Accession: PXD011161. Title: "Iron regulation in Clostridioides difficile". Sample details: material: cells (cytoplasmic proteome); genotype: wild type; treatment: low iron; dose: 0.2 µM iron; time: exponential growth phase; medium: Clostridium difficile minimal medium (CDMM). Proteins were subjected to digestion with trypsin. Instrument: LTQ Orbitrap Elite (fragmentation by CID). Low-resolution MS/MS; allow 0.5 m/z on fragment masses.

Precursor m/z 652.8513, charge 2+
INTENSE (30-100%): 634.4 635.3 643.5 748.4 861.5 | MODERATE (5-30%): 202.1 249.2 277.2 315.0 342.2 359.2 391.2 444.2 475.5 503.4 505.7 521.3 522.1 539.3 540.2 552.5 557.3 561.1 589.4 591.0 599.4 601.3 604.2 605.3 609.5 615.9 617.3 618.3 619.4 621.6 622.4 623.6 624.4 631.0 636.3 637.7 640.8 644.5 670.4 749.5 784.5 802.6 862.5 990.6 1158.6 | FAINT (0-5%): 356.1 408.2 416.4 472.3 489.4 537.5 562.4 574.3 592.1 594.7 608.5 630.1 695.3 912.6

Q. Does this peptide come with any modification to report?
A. Yes, the peptide is modified: oxidation on M8.

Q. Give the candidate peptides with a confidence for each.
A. SNIEIINM(+15.99)NIK
Match probability: 90%

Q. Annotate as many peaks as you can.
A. 635.3 -> y5, 643.5 -> p-18^2, 861.5 -> y7, 748.4 -> y6, 636.3 -> y5 13C, 617.3 -> y5-18, 557.3 -> b5, 990.6 -> y8, 444.2 -> b4, 552.5 -> y9^2, 862.5 -> y7 13C, 749.5 -> y6 13C, 784.5 -> b7, 202.1 -> b2, 315.0 -> b3, 540.2 -> b5-17, 670.4 -> b6, 1158.6 -> b10, 521.3 -> y4, 503.4 -> y4-18, 539.3 -> b5-18, 609.5 -> y10^2

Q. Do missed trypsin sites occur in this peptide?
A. The peptide contains none.

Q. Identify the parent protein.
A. Magnesium transporter (sapB_1, A0AAX3GXK1), residues 175 to 185.

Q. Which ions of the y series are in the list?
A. y4, y5, y6, y7, y8, y9 and y10.

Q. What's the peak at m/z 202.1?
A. The peak at m/z 202.1 is the ion b2, which here means the first 2 residues (SN), charge 1+.